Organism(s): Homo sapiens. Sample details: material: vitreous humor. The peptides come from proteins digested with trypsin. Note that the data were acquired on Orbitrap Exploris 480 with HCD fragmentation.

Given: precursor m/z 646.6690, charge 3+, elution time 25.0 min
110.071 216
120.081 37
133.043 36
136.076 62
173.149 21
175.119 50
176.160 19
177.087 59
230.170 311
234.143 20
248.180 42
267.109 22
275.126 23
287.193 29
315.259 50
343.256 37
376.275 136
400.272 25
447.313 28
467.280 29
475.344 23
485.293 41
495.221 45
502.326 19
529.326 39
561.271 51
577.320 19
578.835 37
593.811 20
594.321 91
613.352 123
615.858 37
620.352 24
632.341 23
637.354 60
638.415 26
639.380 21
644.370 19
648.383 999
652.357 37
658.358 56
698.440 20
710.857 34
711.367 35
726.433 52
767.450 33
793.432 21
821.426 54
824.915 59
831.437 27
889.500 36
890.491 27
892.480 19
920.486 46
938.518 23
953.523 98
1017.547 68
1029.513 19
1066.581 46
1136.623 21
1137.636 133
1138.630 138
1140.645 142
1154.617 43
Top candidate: (+229.16)-GPTQIYQHHEIDLSA
Est. probability: 99%
Mods: a TMT 6/10/11-plex tag on the N-terminus; Precursor mass error: +0.3 ppm; Bond coverage: 10 of 14; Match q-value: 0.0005; Taxon: Homo sapiens; Neutral mass: 1936.985 Da
Marked peaks:
tag ion 230.170
imm H 110.071
b4+ 613.352
b7+ 1017.547
imm Y 136.076
y2+ 177.087
b12++ 824.915
b5+ 726.433
HEID internal 495.221
b8+ 1154.617
b3+ 485.293
b6+ 889.500
b10++ 710.857
b1+ 287.193
b3-H2O+ 467.280
a5+ 698.440